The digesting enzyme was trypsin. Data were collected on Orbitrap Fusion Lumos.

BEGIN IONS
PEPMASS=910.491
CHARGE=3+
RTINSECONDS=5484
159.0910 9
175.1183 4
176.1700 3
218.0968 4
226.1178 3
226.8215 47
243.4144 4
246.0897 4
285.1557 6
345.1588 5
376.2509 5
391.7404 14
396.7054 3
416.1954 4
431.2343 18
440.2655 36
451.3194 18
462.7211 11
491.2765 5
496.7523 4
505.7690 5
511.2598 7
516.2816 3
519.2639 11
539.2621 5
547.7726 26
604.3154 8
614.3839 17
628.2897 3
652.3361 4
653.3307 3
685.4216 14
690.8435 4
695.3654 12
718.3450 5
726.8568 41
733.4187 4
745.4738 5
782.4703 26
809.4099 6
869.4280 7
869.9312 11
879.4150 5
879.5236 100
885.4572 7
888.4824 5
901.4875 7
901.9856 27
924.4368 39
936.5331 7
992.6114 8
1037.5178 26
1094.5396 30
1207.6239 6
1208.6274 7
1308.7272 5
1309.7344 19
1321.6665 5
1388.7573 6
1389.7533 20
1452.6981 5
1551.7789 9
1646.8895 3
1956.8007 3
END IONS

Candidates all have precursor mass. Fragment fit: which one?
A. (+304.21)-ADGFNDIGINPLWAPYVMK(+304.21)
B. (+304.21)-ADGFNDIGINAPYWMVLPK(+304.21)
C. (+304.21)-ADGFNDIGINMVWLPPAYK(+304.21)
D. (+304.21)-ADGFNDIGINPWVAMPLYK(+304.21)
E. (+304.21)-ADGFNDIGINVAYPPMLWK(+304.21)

(+304.21)-ADGFNDIGINMVWLPPAYK(+304.21), candidate C.

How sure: 99%
Fragment ions: immonium W 159.0910; NM-CO internal 218.0968; NM internal 246.0897; GIN internal 285.1557; NMV internal 345.1588; b(1) 376.2509; y(4)^2 391.7404; GINM internal 416.1954; y(5)^2 440.2655; y(1) 451.3194; b(2) 491.2765; y(2) 614.3839; y(3) 685.4216; b(4) 695.3654; y(4) 782.4703; b(5) 809.4099; y(5) 879.5236; b(6) 924.4368; y(6) 992.6114; b(7) 1037.5178; b(8) 1094.5396; b(9) 1207.6239; b(9) M+1 1208.6274; b(10) 1321.6665; b(11) 1452.6981; b(12) 1551.7789